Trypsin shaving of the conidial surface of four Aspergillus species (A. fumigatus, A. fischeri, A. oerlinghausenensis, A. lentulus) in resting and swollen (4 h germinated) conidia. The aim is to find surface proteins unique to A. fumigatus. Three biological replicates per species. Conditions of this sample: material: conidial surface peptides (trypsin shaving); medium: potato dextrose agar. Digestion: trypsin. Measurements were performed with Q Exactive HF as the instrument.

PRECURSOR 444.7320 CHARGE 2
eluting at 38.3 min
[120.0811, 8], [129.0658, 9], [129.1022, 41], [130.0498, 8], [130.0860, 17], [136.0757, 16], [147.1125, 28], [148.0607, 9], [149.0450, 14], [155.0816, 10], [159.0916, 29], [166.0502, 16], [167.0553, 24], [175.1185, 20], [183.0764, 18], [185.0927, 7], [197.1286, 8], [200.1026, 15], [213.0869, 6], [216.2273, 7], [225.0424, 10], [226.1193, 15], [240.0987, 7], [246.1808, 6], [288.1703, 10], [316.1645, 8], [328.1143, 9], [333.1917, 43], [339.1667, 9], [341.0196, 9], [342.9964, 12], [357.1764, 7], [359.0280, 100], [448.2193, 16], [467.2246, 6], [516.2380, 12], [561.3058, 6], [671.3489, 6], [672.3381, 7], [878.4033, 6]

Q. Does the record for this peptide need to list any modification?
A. None to report.

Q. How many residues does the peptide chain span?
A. 7 residues.

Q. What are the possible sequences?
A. AQQIDWK (0.99)

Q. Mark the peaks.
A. 129.1022: y1-H2O+, 130.0860: y1-NH3+, 147.1125: y1+, 159.0916: imm. W, 183.0764: b2-NH3+, 200.1026: b2+, 316.1645: y2-NH3+, 333.1917: y2+, 357.1764: internal QID, 448.2193: y3+, 561.3058: y4+, 671.3489: y5-H2O+, 672.3381: y5-NH3+

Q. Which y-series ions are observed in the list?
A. y1, y2, y3 and y4.

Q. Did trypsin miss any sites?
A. Missed cleavages: none.